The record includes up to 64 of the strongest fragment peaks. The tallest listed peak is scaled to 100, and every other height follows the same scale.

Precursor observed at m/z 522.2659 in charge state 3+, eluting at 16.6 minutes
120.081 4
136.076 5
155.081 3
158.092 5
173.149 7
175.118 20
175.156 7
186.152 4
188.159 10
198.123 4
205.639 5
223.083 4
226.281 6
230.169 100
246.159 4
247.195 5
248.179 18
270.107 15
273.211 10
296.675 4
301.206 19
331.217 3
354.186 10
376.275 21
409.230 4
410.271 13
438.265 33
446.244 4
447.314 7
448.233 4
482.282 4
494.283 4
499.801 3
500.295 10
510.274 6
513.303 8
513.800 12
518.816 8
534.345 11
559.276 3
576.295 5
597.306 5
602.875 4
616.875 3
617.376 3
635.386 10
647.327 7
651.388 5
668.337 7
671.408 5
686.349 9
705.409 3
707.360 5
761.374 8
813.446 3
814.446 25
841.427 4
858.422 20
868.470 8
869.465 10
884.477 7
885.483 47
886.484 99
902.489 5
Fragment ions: 175.118 (y1); 448.233 (y3); 576.295 (y4); 647.327 (y5); 761.374 (y6); 858.422 (y7); 301.206 (b1); 438.265 (b2); 296.675 (b4++); 707.360 (b5); 354.186 (b5++); 559.276 (b9++); 158.092 (y1-NH3); 273.211 (a1); 410.271 (a2); 270.107 (int PGD); 230.169 (tag ion)
Best candidate: (tmt)-AHPGDPNAQC(cam)LR
Confidence: confident
Lower-ranked matches: nothing close
Mods: a TMT 6/10/11-plex tag on the N-terminus and carbamidomethylation on C10 | Formula: C62[13C]4H106N21[15N]O20S | Mass error: -1.3 ppm | Intensity explained: 38% | Organism: Homo sapiens

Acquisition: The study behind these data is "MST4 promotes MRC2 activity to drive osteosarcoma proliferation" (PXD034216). The sample was prepared from Homo sapiens. Sample conditions: strain: SaOS-2; material: osteosarcoma cells; tmt mix: MST4 overexpression and empty vector control, three replicates each. Proteolytic enzyme: trypsin. Instrument: Orbitrap Fusion (fragmentation by HCD).